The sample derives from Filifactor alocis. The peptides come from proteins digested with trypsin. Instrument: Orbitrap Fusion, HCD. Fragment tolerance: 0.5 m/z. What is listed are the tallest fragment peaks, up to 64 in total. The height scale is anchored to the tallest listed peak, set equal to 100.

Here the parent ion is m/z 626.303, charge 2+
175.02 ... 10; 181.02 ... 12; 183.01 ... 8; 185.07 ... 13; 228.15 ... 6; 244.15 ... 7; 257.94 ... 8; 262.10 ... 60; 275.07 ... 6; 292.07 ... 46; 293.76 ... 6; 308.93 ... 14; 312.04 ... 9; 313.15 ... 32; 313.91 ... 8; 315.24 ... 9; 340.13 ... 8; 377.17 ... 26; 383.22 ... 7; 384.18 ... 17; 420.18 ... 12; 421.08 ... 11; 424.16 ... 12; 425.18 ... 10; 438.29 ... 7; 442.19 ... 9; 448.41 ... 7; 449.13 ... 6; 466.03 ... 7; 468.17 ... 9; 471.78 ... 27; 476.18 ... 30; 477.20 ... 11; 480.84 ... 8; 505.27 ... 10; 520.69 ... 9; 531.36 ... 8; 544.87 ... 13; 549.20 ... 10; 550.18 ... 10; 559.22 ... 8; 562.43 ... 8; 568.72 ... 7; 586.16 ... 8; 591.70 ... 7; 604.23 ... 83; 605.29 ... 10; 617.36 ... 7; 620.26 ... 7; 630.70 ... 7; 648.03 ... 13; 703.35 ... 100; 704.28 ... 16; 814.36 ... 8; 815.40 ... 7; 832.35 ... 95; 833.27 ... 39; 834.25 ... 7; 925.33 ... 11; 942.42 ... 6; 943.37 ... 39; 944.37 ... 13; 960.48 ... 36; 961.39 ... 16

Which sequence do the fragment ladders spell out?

Precursor record: m/z 626.303 | charge 2+ | neutral mass 1250.591 Da.

y ladder, read from the C-terminal end, beginning with water plus a proton (19.018):
y1 175.02: +156.00 = R
y2 262.10: +87.08 = S
y3 377.17: +115.07 = D
y4 476.18: +99.01 = V
y5 604.23: +128.05 = K/Q
y6 703.35: +99.12 = V
y7 832.35: +129.00 = E
y8 960.48: +128.13 = K/Q
Delta (MH+ - last y): 291.12 = a gap that may be C(+57.02) + M, or K/Q + Y (this step gives no order)

Reading the b ions from the N-terminus, with a proton (1.007) as the start:
b ion 292.07: +291.06 = a gap that may be C(+57.02) + M, or K/Q + Y (this step gives no order)
b ion 420.18: +128.11 = K/Q
b ion 549.20: +129.02 = E

Putting the steps together: [291.06](K/Q)EV(K/Q)VDSR. This is not a full sequence.

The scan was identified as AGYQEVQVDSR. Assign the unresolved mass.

AGY accounts for the 291.06 gap (calc. 291.122).
Whole peptide: calculated 1250.589 Da, measured 1250.591.

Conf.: near certain
What each peak is:
703.35 → y6
832.35 → y7
604.23 → y5
262.10 → y2
292.07 → b3
833.27 → y7 iso1
943.37 → y8-17
960.48 → y8
476.18 → y4
377.17 → y3
704.28 → y6 iso1
961.39 → y8 iso1
944.37 → y8-17 iso1
420.18 → b4
477.20 → y4 iso1
605.29 → y5 iso1
175.02 → y1
549.20 → b5
814.36 → y7-18
562.43 → y9^2
480.84 → y8^2
620.26 → a6
244.15 → y2-18
617.36 → parent-18^2
942.42 → y8-18